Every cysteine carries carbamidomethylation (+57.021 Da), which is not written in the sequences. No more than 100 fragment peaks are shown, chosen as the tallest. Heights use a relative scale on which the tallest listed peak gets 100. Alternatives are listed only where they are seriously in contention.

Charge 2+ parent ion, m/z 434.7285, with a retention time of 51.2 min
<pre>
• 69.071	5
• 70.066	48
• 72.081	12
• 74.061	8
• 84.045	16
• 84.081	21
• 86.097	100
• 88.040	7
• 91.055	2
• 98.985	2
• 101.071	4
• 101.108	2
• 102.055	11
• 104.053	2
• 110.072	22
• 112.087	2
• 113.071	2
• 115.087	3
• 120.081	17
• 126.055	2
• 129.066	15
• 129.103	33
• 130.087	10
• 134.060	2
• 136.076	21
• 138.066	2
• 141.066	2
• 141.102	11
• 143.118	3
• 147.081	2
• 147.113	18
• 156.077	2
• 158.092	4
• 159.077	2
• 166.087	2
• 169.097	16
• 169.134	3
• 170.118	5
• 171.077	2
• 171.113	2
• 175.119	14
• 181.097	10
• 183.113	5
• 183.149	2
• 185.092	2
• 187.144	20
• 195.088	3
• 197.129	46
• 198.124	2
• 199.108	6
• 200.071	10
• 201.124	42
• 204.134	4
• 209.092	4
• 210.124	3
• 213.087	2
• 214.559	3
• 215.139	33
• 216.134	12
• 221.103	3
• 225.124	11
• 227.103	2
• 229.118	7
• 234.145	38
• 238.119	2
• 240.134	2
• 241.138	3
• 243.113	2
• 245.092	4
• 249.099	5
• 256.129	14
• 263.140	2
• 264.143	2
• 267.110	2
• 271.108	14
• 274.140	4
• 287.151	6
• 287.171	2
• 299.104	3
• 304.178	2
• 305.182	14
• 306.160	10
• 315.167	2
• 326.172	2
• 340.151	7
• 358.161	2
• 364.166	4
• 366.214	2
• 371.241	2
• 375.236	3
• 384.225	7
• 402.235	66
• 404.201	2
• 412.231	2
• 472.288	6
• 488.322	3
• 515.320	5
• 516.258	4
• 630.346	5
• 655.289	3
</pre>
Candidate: unidentified

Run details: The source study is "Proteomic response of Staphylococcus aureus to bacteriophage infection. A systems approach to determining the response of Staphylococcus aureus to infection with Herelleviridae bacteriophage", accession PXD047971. Organism: Staphylococcus aureus. The sample: strain: SA191REV (sequence type 239); material: cells; medium: LB. Protease used: trypsin. The experiment used Q Exactive HF as its mass spectrometer.